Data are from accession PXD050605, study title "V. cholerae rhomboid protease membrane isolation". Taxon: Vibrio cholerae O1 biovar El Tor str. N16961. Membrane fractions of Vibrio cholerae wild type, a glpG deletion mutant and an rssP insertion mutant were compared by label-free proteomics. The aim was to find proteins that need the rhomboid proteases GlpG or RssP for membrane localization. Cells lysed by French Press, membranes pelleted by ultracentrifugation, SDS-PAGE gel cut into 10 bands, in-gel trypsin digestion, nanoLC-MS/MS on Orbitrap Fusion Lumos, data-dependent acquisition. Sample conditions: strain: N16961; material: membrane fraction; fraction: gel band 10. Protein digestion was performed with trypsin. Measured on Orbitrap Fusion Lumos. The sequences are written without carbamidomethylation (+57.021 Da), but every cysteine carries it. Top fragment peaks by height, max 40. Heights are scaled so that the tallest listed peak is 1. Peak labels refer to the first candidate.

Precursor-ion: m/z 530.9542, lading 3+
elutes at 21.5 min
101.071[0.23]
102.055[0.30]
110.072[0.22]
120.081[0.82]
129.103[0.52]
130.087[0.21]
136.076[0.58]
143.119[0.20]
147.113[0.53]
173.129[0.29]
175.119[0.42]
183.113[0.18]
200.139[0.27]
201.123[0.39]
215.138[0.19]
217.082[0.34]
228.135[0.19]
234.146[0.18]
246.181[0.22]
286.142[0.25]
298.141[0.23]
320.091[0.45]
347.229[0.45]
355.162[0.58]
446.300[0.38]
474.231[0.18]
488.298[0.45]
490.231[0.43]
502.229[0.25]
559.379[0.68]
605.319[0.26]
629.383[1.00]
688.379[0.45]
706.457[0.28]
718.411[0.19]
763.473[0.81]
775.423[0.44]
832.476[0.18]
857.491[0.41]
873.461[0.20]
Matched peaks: y1 = 147.113, y2 = 234.146, y3 = 347.229, y5 = 605.319, y6 = 718.411, y7 = 775.423, b4 = 488.298, b6 = 688.379, b8 = 873.461, y1-18 = 129.103, y1-17 = 130.087, Imm-Q = 101.071, Imm-E = 102.055, Imm-F = 120.081
Best match: RLAFAEQGIEELSK
Probability correct: 99%
Molecular formula: C70H115N19O23
Calculated monoisotopic mass: 1589.8413 Da
Matched intensity: 35%
Bond coverage: 8 of 13
Protein's organism: Vibrio cholerae
Measured neutral mass: 1589.841 Da
Order taken from the database: R1-F4, A5-E6